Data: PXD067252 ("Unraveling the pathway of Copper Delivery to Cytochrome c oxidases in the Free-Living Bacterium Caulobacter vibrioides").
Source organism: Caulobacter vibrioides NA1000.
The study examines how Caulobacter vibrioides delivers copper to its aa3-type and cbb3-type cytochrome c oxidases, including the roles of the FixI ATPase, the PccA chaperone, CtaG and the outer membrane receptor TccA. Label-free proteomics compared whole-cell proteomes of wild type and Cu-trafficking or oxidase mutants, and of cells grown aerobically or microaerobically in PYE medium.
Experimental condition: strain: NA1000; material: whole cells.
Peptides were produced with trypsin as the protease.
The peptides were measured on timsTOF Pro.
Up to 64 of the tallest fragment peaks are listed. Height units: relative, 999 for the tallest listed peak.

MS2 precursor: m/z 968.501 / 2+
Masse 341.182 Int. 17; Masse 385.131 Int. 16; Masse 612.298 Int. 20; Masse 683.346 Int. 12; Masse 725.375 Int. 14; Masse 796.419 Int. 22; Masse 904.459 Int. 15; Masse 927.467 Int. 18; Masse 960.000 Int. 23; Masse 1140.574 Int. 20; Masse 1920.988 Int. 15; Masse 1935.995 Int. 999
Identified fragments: 683.346 y5; 904.459 y16^2; 341.182 b3 +KPD; 612.298 b6 +GDV; 725.375 b7 +L; 796.419 b8 +A; 927.467 b9 +M; 1140.574 b11 +NV; 1935.995 prec
Sequences that fit:
* KPDGDVLAMNVIEEIHR: very likely
Elemental formula: C83H138N24O27S | Intensity explained: 95% | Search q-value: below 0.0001 | Source protein: Fructose-1,6-bisphosphate aldolase (CCNA_03360, A0A0H3CBD8) | Neutral mass: 1934.987 Da | Order not fixed by the main ion series: P2-D3, G4-V6, N10-V11, E13-R17